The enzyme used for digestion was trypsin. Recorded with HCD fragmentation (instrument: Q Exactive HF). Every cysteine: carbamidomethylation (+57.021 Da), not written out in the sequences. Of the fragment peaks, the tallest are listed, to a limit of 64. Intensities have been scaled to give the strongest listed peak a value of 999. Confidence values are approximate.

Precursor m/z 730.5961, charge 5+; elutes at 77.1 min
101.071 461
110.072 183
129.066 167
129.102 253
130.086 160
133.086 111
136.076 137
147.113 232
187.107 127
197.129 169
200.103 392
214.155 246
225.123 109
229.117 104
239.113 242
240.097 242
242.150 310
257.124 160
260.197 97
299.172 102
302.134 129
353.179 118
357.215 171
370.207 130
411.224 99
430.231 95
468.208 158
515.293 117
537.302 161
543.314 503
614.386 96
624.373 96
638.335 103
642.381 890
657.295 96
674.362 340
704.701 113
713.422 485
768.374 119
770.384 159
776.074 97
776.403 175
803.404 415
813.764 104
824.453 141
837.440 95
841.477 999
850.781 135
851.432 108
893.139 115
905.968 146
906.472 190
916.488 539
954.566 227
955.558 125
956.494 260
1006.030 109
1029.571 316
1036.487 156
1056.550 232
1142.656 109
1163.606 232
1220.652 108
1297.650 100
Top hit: KTEALVAQIQQIDVTVTHTETEALLLEHNYIK
Assignment confidence: 99%
Mods: none | Elemental formula: C162H266N42O53 | Monoisotopic mass: 3647.9410 Da | Precursor mass error: +0.8 ppm | Explained intensity: 80% | Observed mass: 3647.944 Da
Peak identities: 101.07 immonium Q, 110.07 immonium H, 129.10 y1-H2O, 130.09 y1-NH3, 136.08 immonium Y, 147.11 y1, 200.10 internal AQ, 214.16 internal QI-CO, 229.12 internal ID, 239.11 internal TH, 242.15 internal QI, 257.12 internal QQ, 260.20 y2, 299.17 internal VAQ, 302.13 internal TEA, 357.22 b7++, 370.21 internal QIQ, 430.23 b4, 515.29 y8++, 537.30 y4, 543.31 b5, 614.39 a6, 624.37 b6-H2O, 642.38 b6, 674.36 y5, 704.70 y18+++, 713.42 b7, 776.07 y20+++, 776.40 y20+++ isotope, 803.40 y6, 813.76 y21+++, 824.45 b8-NH3, 837.44 y14++, 841.48 b8, 905.97 y15++, 906.47 y15++ isotope, 916.49 y7, 954.57 b9, 956.49 y16++, 1006.03 y17++, 1029.57 y8, 1056.55 y18++, 1142.66 y9, 1163.61 y20++